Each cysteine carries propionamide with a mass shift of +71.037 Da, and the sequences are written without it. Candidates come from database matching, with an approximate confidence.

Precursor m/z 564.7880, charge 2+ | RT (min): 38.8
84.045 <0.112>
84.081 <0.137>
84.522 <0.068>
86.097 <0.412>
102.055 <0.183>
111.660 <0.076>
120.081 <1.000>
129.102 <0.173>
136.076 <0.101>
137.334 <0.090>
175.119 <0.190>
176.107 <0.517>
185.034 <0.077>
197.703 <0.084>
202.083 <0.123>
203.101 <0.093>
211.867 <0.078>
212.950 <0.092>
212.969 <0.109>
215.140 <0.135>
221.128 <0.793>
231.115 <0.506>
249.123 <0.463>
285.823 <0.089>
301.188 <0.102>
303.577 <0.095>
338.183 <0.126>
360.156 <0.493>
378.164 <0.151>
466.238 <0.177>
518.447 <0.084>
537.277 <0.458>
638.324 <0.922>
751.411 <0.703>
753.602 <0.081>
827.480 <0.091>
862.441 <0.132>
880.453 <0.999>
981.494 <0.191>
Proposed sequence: FTELTAQYR (99%)
PTMs: none
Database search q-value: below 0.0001
Protein: 2-oxo-4-hydroxy-4-carboxy-5-ureidoimidazoline decarboxylase (URAD, A5PJD0)
Location: 104-112
Organism: Bos taurus
Neutral mass: 1127.561 Da
Residues the ladder does not order: none
Peak identities:
175.119,y(1)
338.183,y(2)
466.238,y(3)
537.277,y(4)
638.324,y(5)
751.411,y(6)
880.453,y(7)
981.494,y(8)
249.123,b(2)
378.164,b(3)
862.441,y(7)-18
231.115,b(2)-18
360.156,b(3)-18
221.128,a(2)
215.140,int. LT
84.045,imm. E-18
86.097,imm. L/I
102.055,imm. E
120.081,imm. F
136.076,imm. Y

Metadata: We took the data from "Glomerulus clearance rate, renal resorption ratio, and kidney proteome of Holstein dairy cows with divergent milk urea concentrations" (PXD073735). organism=Bos taurus. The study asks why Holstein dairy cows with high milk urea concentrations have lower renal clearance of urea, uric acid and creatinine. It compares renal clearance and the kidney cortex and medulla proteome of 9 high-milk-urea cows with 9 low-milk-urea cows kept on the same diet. Peptides were generated by digestion with trypsin. Spectrometer: Q Exactive HF.